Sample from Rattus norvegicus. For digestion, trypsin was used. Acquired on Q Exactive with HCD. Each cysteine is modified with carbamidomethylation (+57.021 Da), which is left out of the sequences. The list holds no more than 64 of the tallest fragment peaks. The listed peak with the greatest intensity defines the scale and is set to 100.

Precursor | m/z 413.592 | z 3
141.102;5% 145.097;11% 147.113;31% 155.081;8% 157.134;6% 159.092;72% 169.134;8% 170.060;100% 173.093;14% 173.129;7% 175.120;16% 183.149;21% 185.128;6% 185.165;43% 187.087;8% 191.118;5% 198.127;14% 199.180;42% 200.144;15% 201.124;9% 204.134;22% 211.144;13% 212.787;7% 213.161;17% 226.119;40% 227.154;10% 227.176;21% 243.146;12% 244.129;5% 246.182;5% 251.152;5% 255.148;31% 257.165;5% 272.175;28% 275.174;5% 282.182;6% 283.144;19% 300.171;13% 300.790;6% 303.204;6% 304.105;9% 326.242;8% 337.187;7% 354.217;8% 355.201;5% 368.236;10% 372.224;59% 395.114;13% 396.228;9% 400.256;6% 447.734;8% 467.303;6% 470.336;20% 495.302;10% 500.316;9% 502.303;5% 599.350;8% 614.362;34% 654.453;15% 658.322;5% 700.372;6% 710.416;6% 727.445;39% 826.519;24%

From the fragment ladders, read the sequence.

Precursor m/z = 413.592, charge = 3+, neutral mass = 1237.754 Da.

y series, C-terminal residue first, counted from water plus a proton (19.018):
y1 147.113: +128.095 = K
y2 275.174: +128.061 = Q
y3 372.224: +97.050 = P
y4 500.316: +128.092 = K
y5 614.362: +114.046 = N
y6 727.445: +113.083 = L/I
y7 826.519: +99.074 = V
The gap from the last y ion to the whole peptide (MH+) is 412.24, which corresponds to unidentified residues

Combined: (412.24 Da)VLNKPQK. These steps give only the mass of each gap. I and L are not distinguished.

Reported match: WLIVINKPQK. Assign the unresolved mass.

412.24 Da is WLI, whose residues add up to 412.247.
The peptide's calculated mass is 1237.755 Da.

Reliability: 99%
Fragment matches:
y1 147.113
y2 275.174
y3 372.224
y4 500.316
y5 614.362
y6 727.445
y7 826.519
b2 300.171
y3-NH3 355.201
y6-NH3 710.416
a2 272.175
internal LIV 326.242
imm. W 159.092